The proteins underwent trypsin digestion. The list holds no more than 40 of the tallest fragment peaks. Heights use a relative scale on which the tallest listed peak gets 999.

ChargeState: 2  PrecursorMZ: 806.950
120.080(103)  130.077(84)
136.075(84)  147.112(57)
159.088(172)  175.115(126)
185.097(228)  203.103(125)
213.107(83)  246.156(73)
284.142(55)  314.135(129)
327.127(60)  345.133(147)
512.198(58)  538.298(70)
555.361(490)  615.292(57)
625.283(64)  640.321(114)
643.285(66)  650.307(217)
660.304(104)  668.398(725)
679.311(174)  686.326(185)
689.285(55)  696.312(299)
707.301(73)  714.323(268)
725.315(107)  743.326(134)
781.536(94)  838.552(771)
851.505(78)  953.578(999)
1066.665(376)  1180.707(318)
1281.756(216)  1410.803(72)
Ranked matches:
1. TTETNLDGILPLVAR (prob. 99%)
Molecular formula: C70H121N19O24 | Calculated monoisotopic mass: 1611.8832 Da | Bonds covered: 9 of 14 | Stretches of unproven order: P11-V13, A14-R15
Peaks accounted for:
203.103	b2
246.156	y2
314.135	b3-18
555.361	y5
781.536	y7
838.552	y8
953.578	y9
1066.665	y10
1180.707	y11
1281.756	y12
1410.803	y13